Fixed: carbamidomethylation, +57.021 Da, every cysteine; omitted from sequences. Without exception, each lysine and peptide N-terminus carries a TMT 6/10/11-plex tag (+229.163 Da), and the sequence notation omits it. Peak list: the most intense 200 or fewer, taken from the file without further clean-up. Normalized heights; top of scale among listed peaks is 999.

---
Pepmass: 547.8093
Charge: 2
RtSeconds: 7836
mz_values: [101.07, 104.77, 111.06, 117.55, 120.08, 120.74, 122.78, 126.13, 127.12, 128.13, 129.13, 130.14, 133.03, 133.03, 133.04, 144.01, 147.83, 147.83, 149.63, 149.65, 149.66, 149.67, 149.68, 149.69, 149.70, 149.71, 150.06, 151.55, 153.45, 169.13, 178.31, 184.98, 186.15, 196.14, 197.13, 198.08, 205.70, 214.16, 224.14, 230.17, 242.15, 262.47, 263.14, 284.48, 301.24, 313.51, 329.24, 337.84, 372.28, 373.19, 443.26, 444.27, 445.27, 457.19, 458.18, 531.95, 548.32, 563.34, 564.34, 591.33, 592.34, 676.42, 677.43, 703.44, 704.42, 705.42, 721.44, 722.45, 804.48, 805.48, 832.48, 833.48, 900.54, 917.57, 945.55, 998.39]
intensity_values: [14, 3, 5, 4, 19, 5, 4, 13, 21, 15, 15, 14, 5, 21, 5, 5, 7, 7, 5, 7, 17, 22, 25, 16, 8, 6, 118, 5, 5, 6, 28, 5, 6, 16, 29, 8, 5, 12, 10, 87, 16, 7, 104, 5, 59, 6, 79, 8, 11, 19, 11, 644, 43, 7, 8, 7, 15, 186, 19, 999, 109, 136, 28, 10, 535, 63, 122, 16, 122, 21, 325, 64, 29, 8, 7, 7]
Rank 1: VDFLQLM (very high, 99%)
Elemental formula: C48[13C]4H84N9[15N]O13S
Monoisotopic mass: 1093.6045 Da
Share of listed intensity explained: 87%
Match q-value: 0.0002
Neutral mass: 1093.604 Da
Residues the ladder does not order: none
Interpreted peaks: y1 = 150.06 | y2 = 263.14 | b1 = 329.24 | b2 = 444.27 | b3 = 591.33 | b4 = 704.42 | b5 = 832.48 | b6 = 945.55 | y3-H2O = 373.19 | a1 = 301.24 | a3 = 563.34 | a4 = 676.42 | a5 = 804.48 | a6 = 917.57 | int(LQ-CO) = 214.16 | int(LQ) = 242.15 | immonium Q = 101.07 | immonium F = 120.08 | tag ion = 230.17 | reporter ion = 126.13 | reporter ion = 127.12 | reporter ion = 128.13 | reporter ion = 129.13 | reporter ion = 130.14 | b2 13C = 445.27 | a3 13C = 564.34 | b3 13C = 592.34 | a4 13C = 677.43 | b4 13C = 705.42 | a5 13C = 805.48 | b5 13C = 833.48

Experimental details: Species: Mus musculus. Recorded for this sample: material: jejunal tissue. Proteins were cut into peptides with trypsin. Acquisition: HCD on Orbitrap Fusion Lumos.